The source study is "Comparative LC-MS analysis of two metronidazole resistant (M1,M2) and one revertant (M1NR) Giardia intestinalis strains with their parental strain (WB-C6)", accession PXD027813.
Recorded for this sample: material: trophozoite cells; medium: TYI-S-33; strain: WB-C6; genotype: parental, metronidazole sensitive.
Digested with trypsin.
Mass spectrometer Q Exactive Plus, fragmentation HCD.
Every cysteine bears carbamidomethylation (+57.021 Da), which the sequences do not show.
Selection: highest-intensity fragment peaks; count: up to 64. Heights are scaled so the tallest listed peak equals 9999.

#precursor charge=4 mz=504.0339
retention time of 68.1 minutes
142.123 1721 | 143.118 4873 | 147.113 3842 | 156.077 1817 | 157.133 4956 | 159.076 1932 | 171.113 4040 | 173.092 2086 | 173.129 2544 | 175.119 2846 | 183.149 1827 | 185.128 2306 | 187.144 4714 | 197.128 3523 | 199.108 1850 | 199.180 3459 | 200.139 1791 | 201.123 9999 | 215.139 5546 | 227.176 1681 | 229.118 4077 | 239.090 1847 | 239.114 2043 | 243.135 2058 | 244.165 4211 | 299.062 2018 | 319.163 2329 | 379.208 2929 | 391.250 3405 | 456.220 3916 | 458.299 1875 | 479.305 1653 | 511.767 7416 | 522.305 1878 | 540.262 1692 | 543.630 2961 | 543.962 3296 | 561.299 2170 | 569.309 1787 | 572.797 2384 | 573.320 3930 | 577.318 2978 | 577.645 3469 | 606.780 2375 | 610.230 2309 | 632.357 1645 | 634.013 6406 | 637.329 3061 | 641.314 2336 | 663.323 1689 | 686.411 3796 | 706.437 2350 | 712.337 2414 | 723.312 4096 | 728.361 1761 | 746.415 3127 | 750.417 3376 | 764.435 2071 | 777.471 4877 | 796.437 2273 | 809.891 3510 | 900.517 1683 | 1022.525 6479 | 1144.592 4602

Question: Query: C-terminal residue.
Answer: Lysine [K].

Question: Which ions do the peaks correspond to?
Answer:
* 147.113 = y1 +K
* 319.163 = y3 +GD
* 456.220 = y4 +H
* 569.309 = y5 +L
* 796.437 = y7 +NL
* 1022.525 = y9 +PE
* 511.767 = y9++
* 632.357 = y11++ +LK
* 746.415 = y13++ +LD
* 543.630 = y14+++ +H
* 577.318 = y15+++ +T
* 634.013 = y17+++ +GI
* 171.113 = b2 +LG
* 522.305 = b5 +ITH
* 750.417 = b7 +LD
* 143.118 = a2
* 543.962 = y14+++ isotope

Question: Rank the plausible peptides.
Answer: LGITHLDLKPENLLHGDK
ID confidence: very strong, 99%

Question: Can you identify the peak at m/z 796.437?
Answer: The signal at m/z 796.437 corresponds to y7, namely the last 7 residues (NLLHGDK), charge 1+.

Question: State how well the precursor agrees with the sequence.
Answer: The theoretical value, m/z 504.0336, yields a relative error of +0.5 ppm.

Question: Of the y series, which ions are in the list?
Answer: y1, y3, y4, y5, y7, y9, y11, y13, y14, y15 and y17.

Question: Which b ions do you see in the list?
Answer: b2, b5 and b7.